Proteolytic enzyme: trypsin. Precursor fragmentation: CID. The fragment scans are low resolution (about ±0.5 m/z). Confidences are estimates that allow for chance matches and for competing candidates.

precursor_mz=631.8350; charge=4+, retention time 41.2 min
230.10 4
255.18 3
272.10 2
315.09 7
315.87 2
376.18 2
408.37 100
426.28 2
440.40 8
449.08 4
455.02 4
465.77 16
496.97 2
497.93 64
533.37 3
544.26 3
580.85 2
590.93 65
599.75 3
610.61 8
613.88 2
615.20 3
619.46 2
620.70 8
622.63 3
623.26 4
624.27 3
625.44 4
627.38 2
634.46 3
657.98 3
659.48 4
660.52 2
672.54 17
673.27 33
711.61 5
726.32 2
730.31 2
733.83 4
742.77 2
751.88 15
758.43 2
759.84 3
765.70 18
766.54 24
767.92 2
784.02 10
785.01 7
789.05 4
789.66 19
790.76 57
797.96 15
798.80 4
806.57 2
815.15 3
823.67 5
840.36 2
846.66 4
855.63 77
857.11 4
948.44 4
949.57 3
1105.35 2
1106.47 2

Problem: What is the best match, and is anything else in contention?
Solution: {"[TMT6plex]-YK[TMT6plex]EDADSPTEDGEK[TMT6plex]PR": "confident"}

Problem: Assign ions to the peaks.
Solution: 408.37 [y5++], 855.63 [b11++], 590.93 [b6++], 497.93 [b4++], 673.27 [y10++], 765.70 [y12++], 465.77 [y6++], 751.88 [b14+++], 797.96 [b10++], 784.02 [b15+++], 440.40 [b3++], 823.67 [y13++], 948.44 [b13++], 533.37 [b5++], 255.18 [y2-NH3+], 634.46 [b7++], 272.10 [y2+], 730.31 [y11++], 580.85 [y8++]